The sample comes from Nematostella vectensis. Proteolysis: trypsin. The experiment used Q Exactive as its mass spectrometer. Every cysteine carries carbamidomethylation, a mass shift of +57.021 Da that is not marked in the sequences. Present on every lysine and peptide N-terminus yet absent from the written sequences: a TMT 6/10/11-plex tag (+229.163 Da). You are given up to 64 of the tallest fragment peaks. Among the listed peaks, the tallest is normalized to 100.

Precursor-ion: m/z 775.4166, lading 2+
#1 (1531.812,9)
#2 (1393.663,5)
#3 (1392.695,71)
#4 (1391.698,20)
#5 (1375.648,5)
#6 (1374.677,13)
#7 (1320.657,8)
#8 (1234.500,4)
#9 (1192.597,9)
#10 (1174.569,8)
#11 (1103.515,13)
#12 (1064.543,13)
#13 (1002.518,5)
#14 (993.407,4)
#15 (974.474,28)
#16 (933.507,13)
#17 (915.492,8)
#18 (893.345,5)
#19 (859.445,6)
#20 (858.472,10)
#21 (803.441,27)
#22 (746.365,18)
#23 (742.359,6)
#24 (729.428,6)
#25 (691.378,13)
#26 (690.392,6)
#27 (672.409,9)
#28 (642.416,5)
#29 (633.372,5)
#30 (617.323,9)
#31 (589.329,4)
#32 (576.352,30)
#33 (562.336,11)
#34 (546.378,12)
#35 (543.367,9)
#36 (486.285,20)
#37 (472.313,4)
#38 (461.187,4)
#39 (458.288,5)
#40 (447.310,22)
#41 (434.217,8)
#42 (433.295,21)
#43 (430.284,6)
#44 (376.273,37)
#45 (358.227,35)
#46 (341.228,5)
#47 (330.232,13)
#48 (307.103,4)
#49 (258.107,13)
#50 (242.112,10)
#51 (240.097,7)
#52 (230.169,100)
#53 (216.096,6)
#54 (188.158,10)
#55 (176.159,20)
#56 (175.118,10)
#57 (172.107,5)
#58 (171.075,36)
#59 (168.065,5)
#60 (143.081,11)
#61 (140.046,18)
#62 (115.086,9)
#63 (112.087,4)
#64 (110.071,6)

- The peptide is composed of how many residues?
  9 amino acid residues.

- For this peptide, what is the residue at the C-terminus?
  Lysine, K.

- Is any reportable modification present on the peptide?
  No, there is none to report.

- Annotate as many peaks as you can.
  y1 376.273; y2 447.310; y3 576.352; y4 691.378; y6 933.507; y7 1064.543; y8 1192.597; b1 358.227; b2 486.285; b3 617.323; b4 746.365; b5 859.445; b6 974.474; b7 1103.515; y2-NH3 430.284; y6-H2O 915.492; a1 330.232; a2 458.288; a3 589.329; intact tag 230.169

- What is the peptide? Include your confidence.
  QQMELDEAK
Conf.: near certain, 99%

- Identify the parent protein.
  UBA domain-containing protein (NEMVEDRAFT_v1g210690, A7SDP9), residues 193 to 201.

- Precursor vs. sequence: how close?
  m/z (calc) = 775.4184; error = -2.4 ppm.

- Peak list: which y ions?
  y1, y2, y3, y4, y6, y7 and y8.

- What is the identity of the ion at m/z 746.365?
  That's b4 at m/z 746.365, in other words the first 4 residues (QQME), charge 1+.